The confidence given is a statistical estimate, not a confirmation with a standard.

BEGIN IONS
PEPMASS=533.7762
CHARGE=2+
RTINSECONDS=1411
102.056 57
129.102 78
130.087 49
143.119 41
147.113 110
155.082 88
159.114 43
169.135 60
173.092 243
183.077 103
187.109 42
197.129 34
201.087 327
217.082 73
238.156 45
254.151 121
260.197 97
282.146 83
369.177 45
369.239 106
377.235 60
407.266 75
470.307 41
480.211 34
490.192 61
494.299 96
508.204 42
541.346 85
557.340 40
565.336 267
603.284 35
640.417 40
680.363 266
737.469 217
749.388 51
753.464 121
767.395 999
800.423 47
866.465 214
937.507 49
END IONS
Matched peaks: 147.113 [y1] | 260.197 [y2] | 407.266 [y3] | 494.299 [y4] | 565.336 [y5] | 680.363 [y6] | 767.395 [y7] | 866.465 [y8] | 937.507 [y9] | 201.087 [b2] | 129.102 [y1-H2O] | 130.087 [y1-NH3] | 749.388 [y7-H2O] | 183.077 [b2-H2O] | 282.146 [b3-H2O] | 369.177 [b4-H2O] | 102.056 [a1] | 173.092 [a2] | 159.114 [int. VS-CO] | 187.109 [int. VS]
Best hit: EAVSDASFLK
Probability: 0.99
Other contenders: n/a
PTMs: none
Formula: C47H75N11O17
Matched intensity: 70%
Cleavages seen: 9 of 9
Source protein: Indolepyruvate oxidoreductase subunit IorA (iorA2, Q6LZB6)
Position in protein: 243-252
Observed mass: 1065.538 Da

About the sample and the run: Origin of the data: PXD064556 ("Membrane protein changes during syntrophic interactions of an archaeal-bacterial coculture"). The study covers Nitratidesulfovibrio vulgaris str. Hildenborough and Methanococcus maripaludis S2. Sample conditions: treatment: monoculture; material: whole cells; medium: CCMA medium, anaerobic, 37 °C; time: stationary phase. Protease for the digest: trypsin. Instrument = Orbitrap Exploris 480; fragmentation = HCD.